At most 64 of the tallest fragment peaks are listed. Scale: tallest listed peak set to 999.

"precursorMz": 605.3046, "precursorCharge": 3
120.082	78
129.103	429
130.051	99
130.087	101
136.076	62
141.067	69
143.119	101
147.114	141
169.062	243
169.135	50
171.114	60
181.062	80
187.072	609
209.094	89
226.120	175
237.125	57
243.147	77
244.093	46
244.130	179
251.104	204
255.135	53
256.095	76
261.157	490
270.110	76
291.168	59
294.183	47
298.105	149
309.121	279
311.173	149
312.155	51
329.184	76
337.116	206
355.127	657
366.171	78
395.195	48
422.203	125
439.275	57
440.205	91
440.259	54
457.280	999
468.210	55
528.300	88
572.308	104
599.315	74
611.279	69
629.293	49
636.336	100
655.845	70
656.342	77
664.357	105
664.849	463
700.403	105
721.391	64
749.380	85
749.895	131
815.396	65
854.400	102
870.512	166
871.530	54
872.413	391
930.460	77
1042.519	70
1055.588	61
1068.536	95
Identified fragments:
| m/z | ion |
|---|---|
| 147.114 | y1 |
| 261.157 | y2 |
| 457.280 | y4 |
| 572.308 | y5 |
| 700.403 | y6 |
| 870.512 | y8 |
| 1055.588 | y10 |
| 528.300 | y10²⁺ |
| 636.336 | y12²⁺ |
| 664.849 | y13²⁺ |
| 721.391 | y14²⁺ |
| 749.895 | y15²⁺ |
| 187.072 | b2 |
| 129.103 | y1-H2O |
| 130.087 | y1-NH3 |
| 243.147 | y2-H2O |
| 244.130 | y2-NH3 |
| 655.845 | y13-H2O²⁺ |
| 169.062 | b2-H2O |
| 298.105 | b3-H2O |
| 355.127 | b4-H2O |
| 468.210 | b5-H2O |
| 143.119 | GL-CO internal |
| 171.114 | GL internal |
| 244.093 | GEG internal |
| 311.173 | PVN internal |
| 312.155 | N[+0.9840]PV internal |
| 656.342 | y13-H2O²⁺ 13C |
Best match: EGEGLGSEGQGIKN[+0.9840]PVNK (confidence 99%)
Modifications: deamidation on N14
Theoretical neutral mass: 1812.8854 Da
Mass error: +3.6 ppm
Share of listed intensity explained: 63%
Backbone bonds with an ion: 12 of 17
Order not shown by the fragments: E1-G2, S7-E8, G9-Q10, G11-I12, P15-V16

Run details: Sample organism: Homo sapiens. Digestion of the proteins employed trypsin. The peptide ions were fragmented by HCD.